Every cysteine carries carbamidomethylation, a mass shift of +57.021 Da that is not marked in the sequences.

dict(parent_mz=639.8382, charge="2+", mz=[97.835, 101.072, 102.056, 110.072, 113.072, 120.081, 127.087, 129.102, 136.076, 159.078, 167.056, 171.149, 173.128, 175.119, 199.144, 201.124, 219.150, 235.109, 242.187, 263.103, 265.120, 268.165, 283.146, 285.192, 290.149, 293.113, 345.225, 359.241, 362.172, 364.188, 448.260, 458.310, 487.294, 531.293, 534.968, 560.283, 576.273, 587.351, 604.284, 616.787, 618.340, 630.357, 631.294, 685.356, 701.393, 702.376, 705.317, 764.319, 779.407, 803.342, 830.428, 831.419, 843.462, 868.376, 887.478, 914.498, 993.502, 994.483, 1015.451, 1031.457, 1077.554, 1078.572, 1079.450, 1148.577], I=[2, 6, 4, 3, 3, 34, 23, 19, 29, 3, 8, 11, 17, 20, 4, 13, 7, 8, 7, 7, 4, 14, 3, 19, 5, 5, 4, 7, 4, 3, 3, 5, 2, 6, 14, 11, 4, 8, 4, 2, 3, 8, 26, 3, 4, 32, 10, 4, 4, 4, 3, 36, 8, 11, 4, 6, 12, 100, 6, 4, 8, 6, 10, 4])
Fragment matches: y1 175.119, y3 345.225, y5 531.293, y6 630.357, b2 201.124, b3 364.188, a2 173.128, imm. E 102.056, imm. Y 136.076
First choice: TVYADVVGEGLR [secure]
PTMs: none
Formula: C56H91N15O19
Calculated monoisotopic mass: 1277.6616 Da
Explained intensity: 16%
Backbone bonds with an ion: 6 of 11
Protein: Amino acid adenylation domain-containing protein (GNQ20_00060, A0A6A9JTP3)
Residues: 623-634
Protein's organism: Pseudomonas aeruginosa

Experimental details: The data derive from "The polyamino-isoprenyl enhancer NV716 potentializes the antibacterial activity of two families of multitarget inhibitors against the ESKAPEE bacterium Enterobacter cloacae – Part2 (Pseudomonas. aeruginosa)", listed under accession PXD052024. Sampled organism(s): Pseudomonas aeruginosa BWHPSA046. Sample details: strain: PAO1; material: total cell lysate; extract: streptavidin enrichment of desthiobiotin-clicked proteins. Digested with trypsin. What were the spectra measured on? Q Exactive Plus. These are deconvoluted peaks, so an ion of higher charge, the precursor included, can appear at its 1+ m/z.